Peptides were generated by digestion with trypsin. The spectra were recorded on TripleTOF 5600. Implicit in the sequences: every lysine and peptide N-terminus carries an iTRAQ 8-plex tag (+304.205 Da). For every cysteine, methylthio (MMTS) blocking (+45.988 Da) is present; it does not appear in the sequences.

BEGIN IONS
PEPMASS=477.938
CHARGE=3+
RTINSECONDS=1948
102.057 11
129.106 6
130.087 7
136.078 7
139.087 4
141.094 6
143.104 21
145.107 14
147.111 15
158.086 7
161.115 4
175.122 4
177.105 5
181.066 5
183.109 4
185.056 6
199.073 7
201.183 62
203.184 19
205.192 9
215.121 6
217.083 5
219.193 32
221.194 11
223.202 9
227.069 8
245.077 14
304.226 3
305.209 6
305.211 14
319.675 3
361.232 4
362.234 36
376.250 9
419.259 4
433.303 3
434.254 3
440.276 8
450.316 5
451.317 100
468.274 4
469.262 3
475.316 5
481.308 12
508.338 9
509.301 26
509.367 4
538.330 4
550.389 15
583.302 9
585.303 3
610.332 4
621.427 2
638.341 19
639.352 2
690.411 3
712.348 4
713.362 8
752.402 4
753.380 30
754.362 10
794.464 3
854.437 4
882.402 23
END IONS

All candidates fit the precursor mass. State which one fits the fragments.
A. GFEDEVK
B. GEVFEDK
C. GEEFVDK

Answer: A
Matched ions (b and y): 8 for A, 2 for B and 2 for C.

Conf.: firm, 99%
Annotated peaks: cleaved tag (305.211), b1 (362.234), y1 (451.317), a2 (481.308), b2 (509.301), y2 (550.389), b3 (638.341), b4 (753.380), y4 (794.464), b5 (882.402)